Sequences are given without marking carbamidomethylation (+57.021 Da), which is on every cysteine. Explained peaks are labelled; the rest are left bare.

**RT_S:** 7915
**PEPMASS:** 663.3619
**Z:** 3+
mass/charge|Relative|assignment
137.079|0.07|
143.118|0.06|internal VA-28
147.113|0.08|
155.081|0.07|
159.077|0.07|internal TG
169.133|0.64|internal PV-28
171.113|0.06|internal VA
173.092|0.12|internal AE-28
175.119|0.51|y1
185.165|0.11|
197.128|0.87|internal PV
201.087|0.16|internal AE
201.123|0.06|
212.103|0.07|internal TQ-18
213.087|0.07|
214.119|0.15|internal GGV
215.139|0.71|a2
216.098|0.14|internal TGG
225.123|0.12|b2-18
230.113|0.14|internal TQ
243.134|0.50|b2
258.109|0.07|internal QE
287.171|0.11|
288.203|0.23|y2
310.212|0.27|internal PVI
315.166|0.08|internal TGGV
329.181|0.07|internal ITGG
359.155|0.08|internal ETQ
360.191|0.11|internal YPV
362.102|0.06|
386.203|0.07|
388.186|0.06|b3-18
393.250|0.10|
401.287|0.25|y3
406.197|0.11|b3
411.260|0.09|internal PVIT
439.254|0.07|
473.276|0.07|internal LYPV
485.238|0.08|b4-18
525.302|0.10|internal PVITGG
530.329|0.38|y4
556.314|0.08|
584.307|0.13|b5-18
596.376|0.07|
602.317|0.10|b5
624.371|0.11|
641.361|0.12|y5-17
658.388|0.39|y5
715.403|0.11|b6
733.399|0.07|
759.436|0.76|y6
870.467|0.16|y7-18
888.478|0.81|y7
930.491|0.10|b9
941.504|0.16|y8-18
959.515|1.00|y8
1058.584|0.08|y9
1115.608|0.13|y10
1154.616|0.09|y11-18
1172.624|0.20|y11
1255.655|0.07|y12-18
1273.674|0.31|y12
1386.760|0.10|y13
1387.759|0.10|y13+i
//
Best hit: ELYPVITGGVAETQELLR 0.99
Molecular formula: C89H146N22O29
Calculated mass: 1987.0626 Da
Explained intensity: 90%
Backbone bonds with an ion: 15 of 17
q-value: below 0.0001
Protein match: Aldehyde dehydrogenase family 3 member A2 (aldh3a2b, A0A8C4D9H3)
Location: 93-110
Protein's organism: Dicentrarchus labrax
Observed mass: 1987.064 Da

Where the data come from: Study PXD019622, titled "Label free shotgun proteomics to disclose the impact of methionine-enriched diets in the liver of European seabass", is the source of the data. Sample species: Dicentrarchus labrax. Proteolysis was carried out with trypsin. Acquisition was done on Q Exactive.